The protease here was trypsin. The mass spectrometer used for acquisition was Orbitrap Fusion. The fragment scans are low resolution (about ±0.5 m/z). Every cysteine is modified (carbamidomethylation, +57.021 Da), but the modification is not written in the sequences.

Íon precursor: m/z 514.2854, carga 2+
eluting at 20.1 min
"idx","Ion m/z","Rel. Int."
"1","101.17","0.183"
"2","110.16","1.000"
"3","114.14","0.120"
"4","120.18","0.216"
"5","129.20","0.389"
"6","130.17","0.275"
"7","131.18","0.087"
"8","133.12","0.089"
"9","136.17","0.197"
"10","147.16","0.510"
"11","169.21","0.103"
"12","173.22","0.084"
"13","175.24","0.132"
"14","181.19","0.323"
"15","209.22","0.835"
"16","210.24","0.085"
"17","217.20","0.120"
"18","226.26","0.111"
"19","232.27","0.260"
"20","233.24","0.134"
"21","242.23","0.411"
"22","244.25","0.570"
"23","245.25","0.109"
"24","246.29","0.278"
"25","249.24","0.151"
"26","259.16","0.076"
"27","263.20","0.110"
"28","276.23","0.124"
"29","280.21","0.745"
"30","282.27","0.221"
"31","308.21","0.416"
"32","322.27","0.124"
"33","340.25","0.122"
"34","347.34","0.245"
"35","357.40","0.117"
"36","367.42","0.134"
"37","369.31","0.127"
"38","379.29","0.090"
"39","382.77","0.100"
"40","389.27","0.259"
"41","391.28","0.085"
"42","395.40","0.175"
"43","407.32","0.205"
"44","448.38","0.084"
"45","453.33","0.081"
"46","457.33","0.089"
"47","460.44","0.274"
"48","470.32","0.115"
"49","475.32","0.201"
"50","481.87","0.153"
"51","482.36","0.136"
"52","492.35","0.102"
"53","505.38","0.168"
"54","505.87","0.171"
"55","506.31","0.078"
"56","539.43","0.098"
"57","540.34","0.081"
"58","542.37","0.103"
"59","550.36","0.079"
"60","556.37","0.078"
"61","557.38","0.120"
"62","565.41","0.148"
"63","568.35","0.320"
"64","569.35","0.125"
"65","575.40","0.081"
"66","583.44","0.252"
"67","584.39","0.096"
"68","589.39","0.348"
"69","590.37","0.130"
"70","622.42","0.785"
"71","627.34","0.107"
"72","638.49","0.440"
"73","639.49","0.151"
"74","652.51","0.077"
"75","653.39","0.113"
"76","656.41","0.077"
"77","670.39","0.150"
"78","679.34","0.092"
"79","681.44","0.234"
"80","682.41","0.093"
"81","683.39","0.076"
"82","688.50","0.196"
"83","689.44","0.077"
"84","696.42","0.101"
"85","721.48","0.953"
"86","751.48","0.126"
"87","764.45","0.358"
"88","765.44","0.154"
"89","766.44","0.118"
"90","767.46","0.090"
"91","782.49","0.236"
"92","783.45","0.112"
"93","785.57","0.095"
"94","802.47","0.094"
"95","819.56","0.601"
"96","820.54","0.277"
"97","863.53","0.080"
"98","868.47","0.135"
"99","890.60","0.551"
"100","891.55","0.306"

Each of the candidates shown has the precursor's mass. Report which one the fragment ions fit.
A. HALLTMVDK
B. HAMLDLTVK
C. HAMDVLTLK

HAMLDLTVK, option B. The counts of b and y ions that match are 8 for A, 15 for B and 6 for C.

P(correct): 0.99
Ion assignments:
y1-H2O	129.20
y1	147.16
a2	181.19
b2	209.22
y2	246.29
b3-H2O	322.27
b3	340.25
y3	347.34
b4	453.33
y4	460.44
precursor-H2O++	505.38
b5-H2O	550.36
y5-H2O	557.38
b5	568.35
b5 isotope	569.35
y5	575.40
b6	681.44
b6 isotope	682.41
y6	688.50
y6 isotope	689.44
b7-H2O	764.45
b7-H2O isotope	765.44
b7	782.49
b7 isotope	783.45
y7	819.56
y7 isotope	820.54
b8-H2O	863.53
y8	890.60
y8 isotope	891.55